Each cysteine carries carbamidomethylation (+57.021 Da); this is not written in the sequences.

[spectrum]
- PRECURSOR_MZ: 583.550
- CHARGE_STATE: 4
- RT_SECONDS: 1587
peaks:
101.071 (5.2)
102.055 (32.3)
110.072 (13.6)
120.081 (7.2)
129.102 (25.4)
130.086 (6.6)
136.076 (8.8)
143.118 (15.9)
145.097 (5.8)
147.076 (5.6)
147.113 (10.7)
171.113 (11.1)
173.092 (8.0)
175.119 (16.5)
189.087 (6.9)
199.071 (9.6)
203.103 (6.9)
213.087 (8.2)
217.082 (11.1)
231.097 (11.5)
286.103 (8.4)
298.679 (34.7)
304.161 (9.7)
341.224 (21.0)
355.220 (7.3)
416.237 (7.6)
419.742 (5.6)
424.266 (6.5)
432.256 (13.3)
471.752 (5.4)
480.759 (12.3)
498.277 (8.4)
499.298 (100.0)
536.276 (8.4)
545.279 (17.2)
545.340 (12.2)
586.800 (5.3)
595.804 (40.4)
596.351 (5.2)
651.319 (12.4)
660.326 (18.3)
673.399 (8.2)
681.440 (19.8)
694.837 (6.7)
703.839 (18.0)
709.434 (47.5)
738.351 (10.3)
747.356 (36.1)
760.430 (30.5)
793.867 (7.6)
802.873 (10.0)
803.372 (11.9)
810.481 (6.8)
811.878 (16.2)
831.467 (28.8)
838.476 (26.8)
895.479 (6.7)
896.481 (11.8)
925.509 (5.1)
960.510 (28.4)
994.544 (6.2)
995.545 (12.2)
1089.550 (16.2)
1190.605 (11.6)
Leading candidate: LRTAGPLESSETEEASQLKER
Estimated confidence: almost certain, 99%
Lower-ranked matches: none close
PTMs: none; Share of listed intensity explained: 81%; Bonds covered: 16 of 20; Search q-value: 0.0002; From protein: Ribosome-binding protein 1 (RRBP1, Q9P2E9); Location: 1332-1352; Protein's organism: Homo sapiens; Precursor neutral mass: 2330.171 Da
Ion assignments: Imm-Q 101.071, Imm-E 102.055, TA-CO internal 145.097, TA internal 173.092, y1 175.119, ES-CO internal 189.087, ES-H2O internal 199.071, ET-CO internal 203.103, ET-H2O internal 213.087, ES internal 217.082, ET internal 231.097, b6²⁺ 298.679, y2 304.161, b7²⁺ 355.220, y7²⁺ 416.237, b8²⁺ 419.742, b4-H2O 424.266, y3 432.256, y8-H2O²⁺ 471.752, y8²⁺ 480.759, b5 499.298, y9-H2O²⁺ 536.276, y9²⁺ 545.279, y4 545.340, y10-H2O²⁺ 586.800, y10²⁺ 595.804, b6 596.351, y11-H2O²⁺ 651.319, y11²⁺ 660.326, y5 673.399, a7 681.440, y12-H2O²⁺ 694.837, y12²⁺ 703.839, b7 709.434, y13-H2O²⁺ 738.351, y13²⁺ 747.356, y6 760.430, y14-H2O²⁺ 802.873, y14-NH3²⁺ 803.372, a8 810.481, y14²⁺ 811.878, y7 831.467, b8 838.476, b9 925.509, y8 960.510, y9 1089.550, y10 1190.605

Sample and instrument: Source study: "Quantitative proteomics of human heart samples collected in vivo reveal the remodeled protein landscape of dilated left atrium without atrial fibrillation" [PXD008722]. Taxon: Homo sapiens. Recorded for this sample: material: right atrium biopsy; clinical group: mitral valve regurgitation; fraction: 7. Proteolytic enzyme: trypsin. Fragmentation was carried out by HCD, with Q Exactive as the instrument.